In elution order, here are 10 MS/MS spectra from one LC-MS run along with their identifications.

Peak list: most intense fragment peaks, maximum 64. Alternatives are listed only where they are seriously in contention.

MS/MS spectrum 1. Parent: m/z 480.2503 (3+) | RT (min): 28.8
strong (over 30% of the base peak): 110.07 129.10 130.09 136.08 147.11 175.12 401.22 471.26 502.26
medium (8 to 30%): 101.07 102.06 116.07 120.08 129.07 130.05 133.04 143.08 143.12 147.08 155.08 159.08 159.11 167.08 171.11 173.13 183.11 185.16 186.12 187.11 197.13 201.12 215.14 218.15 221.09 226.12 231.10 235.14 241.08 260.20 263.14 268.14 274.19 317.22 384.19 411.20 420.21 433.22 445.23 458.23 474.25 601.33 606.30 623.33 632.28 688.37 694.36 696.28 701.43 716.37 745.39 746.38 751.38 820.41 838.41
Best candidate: QRPPSGAGSVTPER
Confidence: 99%
Runners-up: none found
Modifications: none
Bonds covered: 7 of 13
Protein's organism: Homo sapiens
Residues the ladder does not order: Q1-G6, P12-E13
Peak annotations: y1 = 175.12; y4 = 502.26; y3 = 401.22; Imm-E = 102.06; y7 = 745.39; a1 = 101.07; b6 = 623.33; y5 = 601.33; y6 = 688.37; b8 = 751.38; b6-NH3 = 606.30; b2-NH3 = 268.14; prec-H2O+++ = 474.25; b9-H2O = 820.41; b9 = 838.41; b7 = 694.36; y3-NH3 = 384.19; b9-NH3++ = 411.20

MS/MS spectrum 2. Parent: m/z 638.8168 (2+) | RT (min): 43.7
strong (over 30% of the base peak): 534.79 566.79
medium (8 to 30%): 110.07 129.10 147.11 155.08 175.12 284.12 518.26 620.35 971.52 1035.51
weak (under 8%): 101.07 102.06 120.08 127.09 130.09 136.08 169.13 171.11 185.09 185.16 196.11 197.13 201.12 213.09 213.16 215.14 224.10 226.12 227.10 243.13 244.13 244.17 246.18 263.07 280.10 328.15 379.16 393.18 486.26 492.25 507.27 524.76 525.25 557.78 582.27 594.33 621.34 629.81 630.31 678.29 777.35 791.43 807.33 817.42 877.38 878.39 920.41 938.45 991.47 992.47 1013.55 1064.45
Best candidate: GSPPM(ox)SEITSVR
Confidence: 90%
Runners-up: none found
Modifications: oxidation on M5
Bonds covered: 4 of 11
Protein's organism: Homo sapiens
Residues the ladder does not order: G1-S2, P4-M5, S6-V11
Peak annotations: y10++ = 566.79; y10-CH4SO++ = 534.79; y9++ = 518.26; y1 = 175.12; y9 = 1035.51; y9-CH4SO = 971.52; b3-H2O = 224.10; y9-CH4SO++ = 486.26; Imm-E = 102.06; y7 = 791.43; prec-H2O++ M+1 = 630.31; prec-H2O++ = 629.81; y10-H2O++ = 557.78

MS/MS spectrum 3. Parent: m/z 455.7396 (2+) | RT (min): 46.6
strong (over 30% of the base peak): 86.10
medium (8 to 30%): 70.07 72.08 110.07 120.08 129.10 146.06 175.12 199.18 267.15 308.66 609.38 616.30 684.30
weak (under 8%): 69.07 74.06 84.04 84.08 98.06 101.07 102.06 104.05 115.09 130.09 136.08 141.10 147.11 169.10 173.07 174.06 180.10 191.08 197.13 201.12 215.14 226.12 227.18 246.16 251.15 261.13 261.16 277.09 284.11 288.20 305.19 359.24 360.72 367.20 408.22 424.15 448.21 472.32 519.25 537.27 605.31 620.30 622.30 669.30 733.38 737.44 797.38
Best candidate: ILM(ox)EFNK
Confidence: 99%
Runners-up: none found
Modifications: oxidation on M3
Bonds covered: 6 of 6
Protein's organism: Homo sapiens
Residues the ladder does not order: none
Peak annotations: Imm-L/I = 86.10; Imm-F = 120.08; a2 = 199.18; y1-H2O = 129.10; y5 = 684.30; y4-H2O = 519.25; y5-CH4SO = 620.30; Imm-K-NH3 = 84.08; y6 = 797.38; y6-CH4SO = 733.38; y4 = 537.27; b2 = 227.18; y1 = 147.11; y2 = 261.16; Imm-E-H2O = 84.04; y3 = 408.22; y1-NH3 = 130.09; Imm-E = 102.06; M(ox)EF internal = 424.15; M(ox)E internal = 277.09; LM(ox) internal = 261.13; Imm-M = 104.05

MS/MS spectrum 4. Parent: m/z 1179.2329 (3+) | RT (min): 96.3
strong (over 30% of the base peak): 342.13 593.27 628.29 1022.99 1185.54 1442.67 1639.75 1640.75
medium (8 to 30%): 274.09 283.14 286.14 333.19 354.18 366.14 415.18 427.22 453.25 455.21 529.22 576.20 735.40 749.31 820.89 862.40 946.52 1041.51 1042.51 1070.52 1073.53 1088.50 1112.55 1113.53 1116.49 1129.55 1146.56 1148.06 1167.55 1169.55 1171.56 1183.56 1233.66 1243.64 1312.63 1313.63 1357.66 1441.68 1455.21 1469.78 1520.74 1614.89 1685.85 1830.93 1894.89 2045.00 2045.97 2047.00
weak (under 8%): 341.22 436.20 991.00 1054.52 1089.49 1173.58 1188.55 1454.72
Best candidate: (ac)-TAAENVC(cam)YTLINVPM(ox)DSEPPSEISLKNDLEK
Confidence: 90%
Runners-up: none found
Modifications: acetylation on the N-terminus, carbamidomethylation on C7 and oxidation on M15
Bonds covered: 9 of 30
Protein's organism: Homo sapiens
Residues the ladder does not order: T1-A3, C7-I11, N12-V13, P14-D16, S17-E18, P19-I23, S24-K31
Peak annotations: y18++ = 1022.99; b6 = 628.29; b3 = 286.14; y13 = 1469.78; y13++ = 735.40; y18 = 2045.00; b4 = 415.18; y25++ M+1 = 1455.21; y20++ = 1129.55; y8 = 946.52; b5 = 529.22; PSEI internal = 427.22; PM(ox)DSE internal = 576.20; y15 = 1685.85; LIN internal = 341.22; y25++ = 1454.72; y18-CH4SO++ = 991.00

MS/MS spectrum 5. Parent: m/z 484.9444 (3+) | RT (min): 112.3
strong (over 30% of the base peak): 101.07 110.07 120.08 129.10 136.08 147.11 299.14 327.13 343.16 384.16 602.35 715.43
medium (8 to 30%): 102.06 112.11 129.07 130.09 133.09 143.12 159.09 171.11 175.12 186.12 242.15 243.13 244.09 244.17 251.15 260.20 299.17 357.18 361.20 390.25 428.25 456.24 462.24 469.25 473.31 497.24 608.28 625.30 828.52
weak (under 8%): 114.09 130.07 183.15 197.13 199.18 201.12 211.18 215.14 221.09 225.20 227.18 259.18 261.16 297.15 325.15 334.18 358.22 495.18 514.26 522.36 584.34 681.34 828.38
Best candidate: YYGLQILENVIK
Confidence: 99%
Runners-up: none found
Modifications: none
Bonds covered: 9 of 11
Protein's organism: Homo sapiens
Residues the ladder does not order: N9-V10
Peak annotations: Imm-Y = 136.08; y5 = 602.35; b3 = 384.16; y6 = 715.43; a2 = 299.14; Imm-Q = 101.07; y1 = 147.11; b2 = 327.13; y1-H2O = 129.10; ENV internal = 343.16; a4 = 469.25; LQ internal = 242.15; y2 = 260.20; y1-NH3 = 130.09; GL-CO internal = 143.12; LEN internal = 357.18; GL internal = 171.11; y4 = 473.31; LENV internal = 456.24; b4 = 497.24; b5 = 625.30; y7 = 828.52; LE internal = 243.13; EN internal = 244.09; YGLQ internal = 462.24; Imm-E = 102.06; b5-NH3 = 608.28; GLQ internal = 299.17; y5-H2O = 584.34; IL-CO internal = 199.18; IL internal = 227.18; y6++ = 358.22; YGL internal = 334.18; YG internal = 221.09; ENV-H2O internal = 325.15

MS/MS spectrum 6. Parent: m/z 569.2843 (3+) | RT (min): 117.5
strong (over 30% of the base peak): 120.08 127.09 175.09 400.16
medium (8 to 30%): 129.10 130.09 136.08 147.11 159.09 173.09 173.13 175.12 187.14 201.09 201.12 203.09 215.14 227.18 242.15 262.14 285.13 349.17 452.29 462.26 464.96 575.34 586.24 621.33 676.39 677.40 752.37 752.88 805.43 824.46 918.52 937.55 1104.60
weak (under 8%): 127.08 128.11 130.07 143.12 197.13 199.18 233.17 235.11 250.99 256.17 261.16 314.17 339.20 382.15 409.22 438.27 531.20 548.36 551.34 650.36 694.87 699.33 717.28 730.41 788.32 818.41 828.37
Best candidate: AMDFHWIETILSDK
Confidence: 99%
Runners-up: none found
Modifications: none
Bonds covered: 12 of 13
Protein's organism: Homo sapiens
Residues the ladder does not order: A1-M2
Peak annotations: y3++ = 175.09; Imm-F = 120.08; DFH internal = 400.16; y3 = 349.17; y4 = 462.26; y1-H2O = 129.10; y1 = 147.11; y10++ = 621.33; y9 = 1104.60; y8 = 918.52; b2 = 203.09; y7 = 805.43; Imm-W = 159.09; LS internal = 201.12; TI-CO internal = 187.14; y6 = 676.39; y1-NH3 = 130.09; y2 = 262.14; DFHW internal = 586.24; y5 = 575.34; TI internal = 215.14; FH internal = 285.13; LS-CO internal = 173.13; IL internal = 227.18; y11++ = 694.87; TI-H2O internal = 197.13; b6 = 788.32; IL-CO internal = 199.18; MDFH internal = 531.20

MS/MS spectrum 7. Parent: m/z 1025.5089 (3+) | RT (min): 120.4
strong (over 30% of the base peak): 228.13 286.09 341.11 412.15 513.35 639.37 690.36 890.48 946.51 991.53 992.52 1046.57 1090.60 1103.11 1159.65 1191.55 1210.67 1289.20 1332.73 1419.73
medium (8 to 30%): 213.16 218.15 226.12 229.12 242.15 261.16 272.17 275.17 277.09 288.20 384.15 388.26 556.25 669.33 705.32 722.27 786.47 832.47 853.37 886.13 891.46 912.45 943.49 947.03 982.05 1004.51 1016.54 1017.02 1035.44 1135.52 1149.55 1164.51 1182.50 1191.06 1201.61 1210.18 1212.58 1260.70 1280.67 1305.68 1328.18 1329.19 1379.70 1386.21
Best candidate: TLM(ox)EDVENSFFLNVNSQVTTVC(cam)QALAK
Confidence: 90%
Runners-up: none found
Modifications: oxidation on M3 and carbamidomethylation on C22
Bonds covered: 10 of 26
Protein's organism: Homo sapiens
Residues the ladder does not order: T1-V6, E7-S9, F11-V14, S16-Q17, T20-V21, C22-L25, A26-K27
Peak annotations: y9 = 991.53; y10 = 1090.60; y6 = 690.36; y13 = 1419.73; y8 = 890.48; y12 = 1305.68; y2 = 218.15; b6 = 705.32; b10 = 1182.50; y11-NH3 = 1201.61; b9 = 1035.44

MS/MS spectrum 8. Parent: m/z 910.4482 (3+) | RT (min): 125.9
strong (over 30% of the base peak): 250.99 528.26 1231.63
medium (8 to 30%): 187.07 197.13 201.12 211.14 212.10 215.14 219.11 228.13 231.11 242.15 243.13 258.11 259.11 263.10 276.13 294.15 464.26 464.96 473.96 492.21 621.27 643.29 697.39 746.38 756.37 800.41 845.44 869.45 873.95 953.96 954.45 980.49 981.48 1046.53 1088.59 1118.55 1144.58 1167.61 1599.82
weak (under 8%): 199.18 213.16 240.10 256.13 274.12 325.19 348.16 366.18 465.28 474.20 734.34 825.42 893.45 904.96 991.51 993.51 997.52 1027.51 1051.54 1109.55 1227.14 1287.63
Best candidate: GTADFFALC(cam)FGPTLSFQLLDPHM(ox)K
Confidence: 99%
Runners-up: none found
Modifications: carbamidomethylation on C9 and oxidation on M23
Bonds covered: 12 of 23
Protein's organism: Homo sapiens
Residues the ladder does not order: G1-F5, F6-L8, G11-L14, P21-H22, M23-K24
Peak annotations: y4 = 528.26; y10 = 1231.63; y4-CH4SO = 464.26; b3-H2O = 212.10; y6 = 756.37; y14 = 1599.82; y2 = 294.15; y5 = 643.29; y7 = 869.45; y16++ = 953.96; y14++ = 800.41; b6-H2O = 621.27; b5 = 492.21; y15++ = 873.95; y9 = 1144.58; y8-NH3 M+1 = 981.48; y8-NH3 = 980.49; FFA internal = 366.18; b5-H2O = 474.20; GPT internal = 256.13; y8 = 997.52

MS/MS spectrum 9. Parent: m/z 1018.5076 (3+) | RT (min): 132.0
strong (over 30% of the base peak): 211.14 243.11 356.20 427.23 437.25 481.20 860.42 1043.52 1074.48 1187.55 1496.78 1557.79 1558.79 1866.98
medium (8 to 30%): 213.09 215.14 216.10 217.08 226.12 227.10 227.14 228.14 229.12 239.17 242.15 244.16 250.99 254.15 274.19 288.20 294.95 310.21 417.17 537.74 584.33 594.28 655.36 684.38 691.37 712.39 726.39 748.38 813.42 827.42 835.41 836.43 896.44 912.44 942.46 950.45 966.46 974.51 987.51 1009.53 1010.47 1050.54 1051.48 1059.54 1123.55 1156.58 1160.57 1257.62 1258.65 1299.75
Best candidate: HM(ox)VSSM(ox)QQILPIVWNTLTESAAFYVR
Confidence: 90%
Runners-up: none found
Modifications: oxidation on M2 and oxidation on M6
Bonds covered: 14 of 25
Protein's organism: Homo sapiens
Residues the ladder does not order: H1-Q7, P11-V13, W14-T16, V25-R26
Peak annotations: b10 = 1187.55; y9 = 1043.52; b9 = 1074.48; y16 = 1866.98; y3 = 437.25; y13 M+1 = 1558.79; y13 = 1557.79; b8++ = 481.20; b13 = 1496.78; y7 = 813.42; y8 = 942.46; b9++ = 537.74; b10-CH4SO = 1123.55; y6 = 726.39; y10 = 1156.58; b4-H2O++ = 227.10; b10++ = 594.28; PIV internal = 310.21; y2 = 274.19; b9-CH4SO = 1010.47; y4 = 584.33; y5 = 655.36; b7++ = 417.17

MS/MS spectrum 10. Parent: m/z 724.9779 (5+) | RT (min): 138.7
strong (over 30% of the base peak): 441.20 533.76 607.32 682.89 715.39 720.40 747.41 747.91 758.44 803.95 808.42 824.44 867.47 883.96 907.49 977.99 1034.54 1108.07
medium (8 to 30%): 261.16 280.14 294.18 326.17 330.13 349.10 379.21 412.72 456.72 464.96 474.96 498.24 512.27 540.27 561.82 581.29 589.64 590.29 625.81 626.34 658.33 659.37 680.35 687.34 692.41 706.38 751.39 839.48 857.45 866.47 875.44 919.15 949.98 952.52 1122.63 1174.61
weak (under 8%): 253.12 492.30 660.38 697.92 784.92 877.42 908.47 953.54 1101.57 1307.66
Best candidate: AAHVLDIFPIDDVFLGMC(cam)LELEGLKPASHSGIR
Confidence: 99%
Runners-up: none found
Modifications: carbamidomethylation on C18
Bonds covered: 18 of 32
Protein's organism: Homo sapiens
Residues the ladder does not order: A1-H3, P9-D12, G16-M17, G23-L24, P26-R33
Peak annotations: b8 = 867.47; y18++ = 977.99; b7 = 720.40; y16++ = 883.96; y8 = 824.44; PIDD internal = 441.20; b6 = 607.32; y15++ = 803.95; y14++ M+1 = 747.91; y19++ = 1034.54; y14++ = 747.41; y13++ = 682.89; y20++ = 1108.07; PID internal = 326.17; DDV internal = 330.13; IF internal = 261.16; y11++ = 561.82; y12++ = 626.34; PIDDVF internal = 687.34; y9 = 952.52; a8 = 839.48; b3 = 280.14; GMC(cam) internal = 349.10; b4 = 379.21; a7 = 692.41; y8++ = 412.72; y16+++ = 589.64; y16-NH3++ = 875.44; y11 = 1122.63; PIDDV internal = 540.27; b12 = 1307.66; b5 = 492.30

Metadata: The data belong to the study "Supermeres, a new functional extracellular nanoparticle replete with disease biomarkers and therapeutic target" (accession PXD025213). This sample is of Homo sapiens origin. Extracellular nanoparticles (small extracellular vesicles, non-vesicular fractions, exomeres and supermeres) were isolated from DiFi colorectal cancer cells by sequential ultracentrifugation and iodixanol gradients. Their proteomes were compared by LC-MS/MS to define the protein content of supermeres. For digestion, trypsin was used. Instrument: Q Exactive Plus, HCD.